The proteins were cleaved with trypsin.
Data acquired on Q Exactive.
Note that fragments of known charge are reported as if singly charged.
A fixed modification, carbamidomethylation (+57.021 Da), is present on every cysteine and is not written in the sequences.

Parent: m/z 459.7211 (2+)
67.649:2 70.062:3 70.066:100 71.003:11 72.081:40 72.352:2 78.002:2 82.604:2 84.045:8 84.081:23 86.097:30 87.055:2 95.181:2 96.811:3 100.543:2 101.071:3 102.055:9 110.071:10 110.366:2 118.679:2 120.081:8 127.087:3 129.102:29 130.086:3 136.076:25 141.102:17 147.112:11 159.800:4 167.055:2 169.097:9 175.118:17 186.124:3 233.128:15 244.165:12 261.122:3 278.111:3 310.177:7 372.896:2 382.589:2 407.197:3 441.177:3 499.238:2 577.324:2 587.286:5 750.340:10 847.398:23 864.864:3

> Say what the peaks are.
70.07	P immonium
84.08	K-NH3 immonium
87.06	N immonium
129.10	y_1-H2O+
130.09	y_1-NH3+
136.08	Y immonium
141.10	a_2+
147.11	y_1+
169.10	b_2+
233.13	internal PY-CO
261.12	internal PY
278.11	internal YN
310.18	y_2+
407.20	y_3-NH3+
441.18	internal YYN
587.29	y_4+
750.34	y_5+
847.40	y_6+

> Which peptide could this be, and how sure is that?
APYYNYK
Confidence in the match: 99%

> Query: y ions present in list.
y1, y2, y4, y5 and y6.

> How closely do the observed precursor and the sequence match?
The error is -0.7 ppm relative to the theoretical m/z of 459.7214.

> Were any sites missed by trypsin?
None were missed.

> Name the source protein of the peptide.
Di-N-acetylchitobiase (CTBS, Q01459), residues 313 to 319.